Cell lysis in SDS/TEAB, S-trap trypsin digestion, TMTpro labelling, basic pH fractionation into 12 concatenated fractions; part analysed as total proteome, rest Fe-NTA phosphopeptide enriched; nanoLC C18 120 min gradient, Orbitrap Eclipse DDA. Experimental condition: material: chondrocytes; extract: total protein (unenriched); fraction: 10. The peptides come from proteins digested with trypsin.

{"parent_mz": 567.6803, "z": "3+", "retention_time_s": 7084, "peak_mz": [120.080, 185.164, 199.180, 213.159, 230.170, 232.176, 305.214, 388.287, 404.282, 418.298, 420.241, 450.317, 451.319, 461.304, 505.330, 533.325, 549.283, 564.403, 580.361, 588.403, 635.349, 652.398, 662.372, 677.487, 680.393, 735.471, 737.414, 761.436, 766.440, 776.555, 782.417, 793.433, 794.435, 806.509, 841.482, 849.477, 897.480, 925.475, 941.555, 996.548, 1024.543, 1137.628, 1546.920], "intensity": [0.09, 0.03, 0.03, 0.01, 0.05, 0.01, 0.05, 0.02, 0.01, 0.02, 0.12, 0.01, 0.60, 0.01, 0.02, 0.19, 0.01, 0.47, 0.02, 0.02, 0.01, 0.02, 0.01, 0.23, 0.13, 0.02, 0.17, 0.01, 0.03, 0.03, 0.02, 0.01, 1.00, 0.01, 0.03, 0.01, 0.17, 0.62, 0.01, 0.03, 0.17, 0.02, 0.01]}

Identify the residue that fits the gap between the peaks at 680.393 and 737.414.
Spacing 57.021 -> glycine (G), residue mass 57.021.

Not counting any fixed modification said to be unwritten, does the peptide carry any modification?
Yes, it bears a TMTpro tag on the N-terminus and a TMTpro tag on K10.

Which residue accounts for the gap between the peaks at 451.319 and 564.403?
Between the peaks lies a gap of 113.084, matching leucine or isoleucine (L/I), for which the residue mass is 113.084.

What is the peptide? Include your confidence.
1) [TMTpro]-DIFGGMVLLK[TMTpro], probability 99%

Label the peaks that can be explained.
451.319 = y1, 564.403 = y2, 677.487 = y3, 776.555 = y4, 420.241 = b1, 533.325 = b2, 680.393 = b3, 737.414 = b4, 794.435 = b5, 925.475 = b6, 1024.543 = b7, 1137.628 = b8, 505.330 = a2, 652.398 = a3, 766.440 = a5, 897.480 = a6, 996.548 = a7, 185.164 = int VL-CO, 213.159 = int VL, 120.080 = imm(F), 305.214 = tag ion

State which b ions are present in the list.
b1, b2, b3, b4, b5, b6, b7 and b8.

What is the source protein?
Long-chain fatty acid transport protein 4 (Slc27a4, Q91VE0), residues 52 to 61.